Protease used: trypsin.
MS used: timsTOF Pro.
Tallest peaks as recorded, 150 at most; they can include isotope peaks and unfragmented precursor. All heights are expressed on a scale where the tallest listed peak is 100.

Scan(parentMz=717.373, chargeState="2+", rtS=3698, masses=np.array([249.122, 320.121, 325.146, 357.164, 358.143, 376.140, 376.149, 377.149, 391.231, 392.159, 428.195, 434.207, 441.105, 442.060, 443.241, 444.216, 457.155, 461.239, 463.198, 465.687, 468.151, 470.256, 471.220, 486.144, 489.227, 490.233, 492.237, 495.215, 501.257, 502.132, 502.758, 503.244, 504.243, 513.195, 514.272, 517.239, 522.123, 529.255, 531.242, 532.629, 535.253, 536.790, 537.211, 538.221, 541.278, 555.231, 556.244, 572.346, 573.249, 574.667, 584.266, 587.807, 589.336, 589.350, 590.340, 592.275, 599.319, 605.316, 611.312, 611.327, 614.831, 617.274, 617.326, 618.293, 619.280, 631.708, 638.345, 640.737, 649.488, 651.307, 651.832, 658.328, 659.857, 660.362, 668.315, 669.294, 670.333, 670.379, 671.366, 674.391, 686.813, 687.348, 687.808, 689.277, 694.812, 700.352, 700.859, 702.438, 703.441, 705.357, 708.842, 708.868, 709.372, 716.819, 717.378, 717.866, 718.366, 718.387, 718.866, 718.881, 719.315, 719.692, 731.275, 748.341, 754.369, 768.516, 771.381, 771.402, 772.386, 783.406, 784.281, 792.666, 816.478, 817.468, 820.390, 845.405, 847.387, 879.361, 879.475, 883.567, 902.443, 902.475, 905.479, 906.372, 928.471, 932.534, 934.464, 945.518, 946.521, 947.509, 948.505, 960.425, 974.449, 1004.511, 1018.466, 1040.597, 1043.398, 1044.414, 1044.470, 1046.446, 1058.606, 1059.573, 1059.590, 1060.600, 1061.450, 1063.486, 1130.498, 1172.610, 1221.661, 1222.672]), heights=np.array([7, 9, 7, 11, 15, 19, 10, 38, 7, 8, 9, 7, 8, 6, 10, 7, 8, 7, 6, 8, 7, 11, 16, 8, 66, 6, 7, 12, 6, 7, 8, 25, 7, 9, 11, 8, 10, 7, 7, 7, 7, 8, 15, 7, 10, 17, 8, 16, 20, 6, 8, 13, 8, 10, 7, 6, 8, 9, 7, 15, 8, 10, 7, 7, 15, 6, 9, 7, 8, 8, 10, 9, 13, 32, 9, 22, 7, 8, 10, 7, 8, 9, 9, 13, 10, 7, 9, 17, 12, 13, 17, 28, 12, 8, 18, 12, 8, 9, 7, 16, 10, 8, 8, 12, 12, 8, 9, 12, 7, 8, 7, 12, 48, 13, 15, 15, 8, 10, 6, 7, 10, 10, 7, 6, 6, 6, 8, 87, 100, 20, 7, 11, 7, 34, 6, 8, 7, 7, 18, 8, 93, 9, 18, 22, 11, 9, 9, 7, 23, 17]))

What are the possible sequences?
#1 DPYLENLDTIIK [99%]

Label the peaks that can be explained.
358.143	b3-18
376.149	b3
461.239	a4
470.256	int(LENL)
471.220	b4-18
489.227	b4
490.233	b4+i
503.244	int(PYLE)
504.243	int(PYLE)+i
589.350	y5
611.327	y10^2
659.857	y11^2
702.438	y6
703.441	y6+i
708.868	p-17^2
709.372	p-17^2+i
717.378	p^2
816.478	y7
845.405	b7
945.518	y8
946.521	y8+i
960.425	b8
1040.597	y9-18
1058.606	y9
1221.661	y10
1222.672	y10+i

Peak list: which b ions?
b3, b4, b7 and b8.